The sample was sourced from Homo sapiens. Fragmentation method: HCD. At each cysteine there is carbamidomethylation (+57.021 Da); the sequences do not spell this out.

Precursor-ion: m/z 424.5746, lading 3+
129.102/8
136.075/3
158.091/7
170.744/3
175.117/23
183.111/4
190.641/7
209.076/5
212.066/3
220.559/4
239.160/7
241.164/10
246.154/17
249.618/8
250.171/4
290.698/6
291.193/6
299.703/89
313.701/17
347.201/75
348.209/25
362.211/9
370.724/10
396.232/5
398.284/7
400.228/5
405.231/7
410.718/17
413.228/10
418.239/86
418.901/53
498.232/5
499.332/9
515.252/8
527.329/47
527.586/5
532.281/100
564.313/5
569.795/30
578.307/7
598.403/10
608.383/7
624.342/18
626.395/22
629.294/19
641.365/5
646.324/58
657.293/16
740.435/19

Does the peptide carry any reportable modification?
None to report.

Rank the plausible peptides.
RKIEVNNATAR
Conf.: 99%

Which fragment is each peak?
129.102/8 [unassigned]
136.075/3 [unassigned]
158.091/7 [y1-NH3]
170.744/3 [unassigned]
175.117/23 [y1]
183.111/4 [unassigned]
190.641/7 [b3-H2O^2]
209.076/5 [unassigned]
212.066/3 [unassigned]
220.559/4 [unassigned]
239.160/7 [unassigned]
241.164/10 [unassigned]
246.154/17 [y2]
249.618/8 [unassigned]
250.171/4 [unassigned]
290.698/6 [unassigned]
291.193/6 [unassigned]
299.703/89 [unassigned]
313.701/17 [b5^2]
347.201/75 [y3]
348.209/25 [unassigned]
362.211/9 [b6-NH3^2]
370.724/10 [b6^2]
396.232/5 [unassigned]
398.284/7 [b3]
400.228/5 [y4-H2O]
405.231/7 [unassigned]
410.718/17 [unassigned]
413.228/10 [unassigned]
418.239/86 [y4]
418.901/53 [prec-NH3^3]
498.232/5 [unassigned]
499.332/9 [a4]
515.252/8 [y5-NH3]
527.329/47 [b4]
527.586/5 [unassigned]
532.281/100 [y5]
564.313/5 [unassigned]
569.795/30 [unassigned]
578.307/7 [unassigned]
598.403/10 [a5]
608.383/7 [b5-H2O]
624.342/18 [unassigned]
626.395/22 [b5]
629.294/19 [y6-NH3]
641.365/5 [unassigned]
646.324/58 [y6]
657.293/16 [unassigned]
740.435/19 [b6]

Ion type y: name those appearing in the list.
y1, y2, y3, y4, y5 and y6.